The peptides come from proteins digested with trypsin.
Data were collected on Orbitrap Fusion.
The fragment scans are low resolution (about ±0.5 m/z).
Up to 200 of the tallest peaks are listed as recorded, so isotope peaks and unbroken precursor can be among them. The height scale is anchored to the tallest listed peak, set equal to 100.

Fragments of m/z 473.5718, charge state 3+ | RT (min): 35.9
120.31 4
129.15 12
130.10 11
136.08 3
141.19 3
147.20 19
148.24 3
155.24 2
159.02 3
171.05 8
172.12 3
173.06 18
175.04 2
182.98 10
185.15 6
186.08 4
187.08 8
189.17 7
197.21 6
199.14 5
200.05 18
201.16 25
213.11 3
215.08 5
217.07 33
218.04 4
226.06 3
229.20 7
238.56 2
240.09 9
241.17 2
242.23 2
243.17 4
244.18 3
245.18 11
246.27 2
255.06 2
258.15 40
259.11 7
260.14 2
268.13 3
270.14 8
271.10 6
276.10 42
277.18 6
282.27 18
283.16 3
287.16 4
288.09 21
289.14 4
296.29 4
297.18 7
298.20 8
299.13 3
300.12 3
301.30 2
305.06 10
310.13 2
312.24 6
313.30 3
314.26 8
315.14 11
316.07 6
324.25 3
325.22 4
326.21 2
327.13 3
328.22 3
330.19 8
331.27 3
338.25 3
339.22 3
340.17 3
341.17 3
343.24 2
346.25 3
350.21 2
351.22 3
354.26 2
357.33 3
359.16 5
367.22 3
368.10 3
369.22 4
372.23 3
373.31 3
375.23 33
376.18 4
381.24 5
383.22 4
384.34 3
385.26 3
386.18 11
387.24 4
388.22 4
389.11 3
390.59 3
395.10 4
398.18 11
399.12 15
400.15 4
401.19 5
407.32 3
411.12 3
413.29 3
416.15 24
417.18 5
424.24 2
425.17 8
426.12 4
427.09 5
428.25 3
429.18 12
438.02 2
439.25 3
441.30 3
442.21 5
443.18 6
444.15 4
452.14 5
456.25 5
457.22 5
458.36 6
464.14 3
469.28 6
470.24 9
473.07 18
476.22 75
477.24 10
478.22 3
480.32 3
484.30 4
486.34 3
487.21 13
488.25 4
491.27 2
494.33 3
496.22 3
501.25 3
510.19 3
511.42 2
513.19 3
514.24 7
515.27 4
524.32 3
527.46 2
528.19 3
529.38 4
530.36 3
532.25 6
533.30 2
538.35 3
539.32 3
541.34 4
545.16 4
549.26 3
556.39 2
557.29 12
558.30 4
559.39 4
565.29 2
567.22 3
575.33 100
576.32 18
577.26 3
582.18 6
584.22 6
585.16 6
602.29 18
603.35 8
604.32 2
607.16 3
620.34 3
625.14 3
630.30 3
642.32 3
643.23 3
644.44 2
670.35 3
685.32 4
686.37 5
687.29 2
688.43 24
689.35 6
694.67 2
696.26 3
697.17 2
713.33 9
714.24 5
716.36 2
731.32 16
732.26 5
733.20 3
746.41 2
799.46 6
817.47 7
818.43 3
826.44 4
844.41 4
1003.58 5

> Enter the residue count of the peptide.
It contains 13 residues.

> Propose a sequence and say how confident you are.
TDAQADEIVTVEK (prob. 99%)

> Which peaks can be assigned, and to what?
y1-H2O = 129.15, y1 = 147.20, b2 = 217.07, y2-H2O = 258.15, b3-H2O = 270.14, y2 = 276.10, b3 = 288.09, y3 = 375.23, y3 isotope = 376.18, b4-H2O = 398.18, b4-NH3 = 399.12, b4-NH3 isotope = 400.15, b4 = 416.15, b4 isotope = 417.18, b5-NH3 = 470.24, y4 = 476.22, y4 isotope = 477.24, b5 = 487.21, b5 isotope = 488.25, y5-H2O or y10-H2O^2+ = 557.29, y5 = 575.33, y5 isotope = 576.32, b6 or y11^2+ = 602.29, y6 = 688.43, y6 isotope = 689.35, b7 = 731.32, b7 isotope = 732.26, y7 = 817.47, y7 isotope = 818.43, b8 = 844.41

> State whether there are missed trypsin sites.
There are none.

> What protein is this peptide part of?
Small ribosomal subunit protein bS20c (RPS20, Q9ASV6), residues 129 to 141 (shared; other genes: 1).